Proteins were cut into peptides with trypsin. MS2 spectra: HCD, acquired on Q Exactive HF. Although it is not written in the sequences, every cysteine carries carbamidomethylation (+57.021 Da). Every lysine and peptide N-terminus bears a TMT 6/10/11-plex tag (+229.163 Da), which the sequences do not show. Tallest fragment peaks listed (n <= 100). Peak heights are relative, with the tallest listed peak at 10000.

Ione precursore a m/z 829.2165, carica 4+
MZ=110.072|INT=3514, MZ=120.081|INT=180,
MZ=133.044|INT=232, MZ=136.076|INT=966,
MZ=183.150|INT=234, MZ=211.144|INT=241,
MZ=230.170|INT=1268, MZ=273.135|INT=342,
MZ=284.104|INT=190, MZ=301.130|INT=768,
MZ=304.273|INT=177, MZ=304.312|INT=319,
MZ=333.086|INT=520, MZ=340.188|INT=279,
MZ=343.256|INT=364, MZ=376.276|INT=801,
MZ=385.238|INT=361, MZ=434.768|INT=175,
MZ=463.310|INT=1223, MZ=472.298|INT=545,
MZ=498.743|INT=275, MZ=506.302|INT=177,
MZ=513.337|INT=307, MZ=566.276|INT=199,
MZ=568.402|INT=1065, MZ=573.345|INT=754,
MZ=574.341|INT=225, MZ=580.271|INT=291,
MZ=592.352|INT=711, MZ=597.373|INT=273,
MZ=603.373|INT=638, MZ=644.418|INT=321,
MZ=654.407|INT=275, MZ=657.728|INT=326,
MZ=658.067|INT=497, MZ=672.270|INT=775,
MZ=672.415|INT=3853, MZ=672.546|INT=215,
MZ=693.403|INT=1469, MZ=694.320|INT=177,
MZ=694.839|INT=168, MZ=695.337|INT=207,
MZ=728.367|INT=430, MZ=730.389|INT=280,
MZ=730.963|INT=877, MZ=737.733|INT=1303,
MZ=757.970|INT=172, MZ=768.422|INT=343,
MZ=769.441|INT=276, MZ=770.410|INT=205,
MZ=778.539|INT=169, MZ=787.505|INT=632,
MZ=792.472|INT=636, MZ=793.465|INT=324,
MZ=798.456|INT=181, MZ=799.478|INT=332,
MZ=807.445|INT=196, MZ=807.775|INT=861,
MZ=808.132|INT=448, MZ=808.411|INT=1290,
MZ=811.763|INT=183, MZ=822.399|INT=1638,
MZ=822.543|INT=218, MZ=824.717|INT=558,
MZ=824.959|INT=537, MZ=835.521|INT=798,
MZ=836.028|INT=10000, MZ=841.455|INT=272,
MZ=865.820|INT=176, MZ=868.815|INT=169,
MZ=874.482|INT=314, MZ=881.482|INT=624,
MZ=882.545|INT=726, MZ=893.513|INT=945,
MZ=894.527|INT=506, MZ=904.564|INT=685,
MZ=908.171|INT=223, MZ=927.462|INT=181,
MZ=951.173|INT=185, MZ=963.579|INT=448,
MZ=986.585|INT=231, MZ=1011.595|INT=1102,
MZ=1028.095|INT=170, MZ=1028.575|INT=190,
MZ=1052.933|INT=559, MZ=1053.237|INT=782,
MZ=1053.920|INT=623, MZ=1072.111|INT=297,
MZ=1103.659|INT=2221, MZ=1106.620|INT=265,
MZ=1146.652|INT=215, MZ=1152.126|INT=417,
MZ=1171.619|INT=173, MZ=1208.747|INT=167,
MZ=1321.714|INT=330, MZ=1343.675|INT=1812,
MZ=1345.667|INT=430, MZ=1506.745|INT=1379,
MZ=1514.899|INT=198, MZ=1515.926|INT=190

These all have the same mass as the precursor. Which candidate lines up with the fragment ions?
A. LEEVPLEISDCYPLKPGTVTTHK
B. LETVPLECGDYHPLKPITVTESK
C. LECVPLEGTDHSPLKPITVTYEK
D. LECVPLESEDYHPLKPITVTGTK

Final answer: B, LETVPLECGDYHPLKPITVTESK.

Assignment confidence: confident
Assignments:
immonium H	110.072
immonium C(cam)	133.044
immonium Y	136.076
internal PL-28	183.150
internal PL	211.144
tag ion	230.170
internal YH-28	273.135
internal YH	301.130
internal CGD	333.086
internal PLE	340.188
b1	343.256
y1	376.276
y2	463.310
b2	472.298
internal PLK	568.402
b3	573.345
y3-18	574.341
y3	592.352
y12^3+	603.373
a4	644.418
b4-18	654.407
y13^3+	657.728
y13^3+ isotope	658.067
internal PLECGD	672.270
b4	672.415
y4	693.403
y9^2+	730.963
b15^3+	737.733
y16^3+	768.422
internal PLKPI	778.539
y10^2+	787.505
y5	792.472
b17^3+	807.775
b12^2+	822.399
parent-18^4+	824.717
parent-17^4+	824.959
y11^2+	836.028
b18^3+	841.455
b19^3+	874.482
y19^3+	881.482
b6	882.545
y6	893.513
y12^2+	904.564
b20^3+	908.171
b14^2+	927.462
b21^3+	951.173
b7	1011.595
y15^2+	1072.111
y8	1103.659
y16^2+	1152.126
b8	1171.619
y19^2+	1321.714
b10	1343.675
b11	1506.745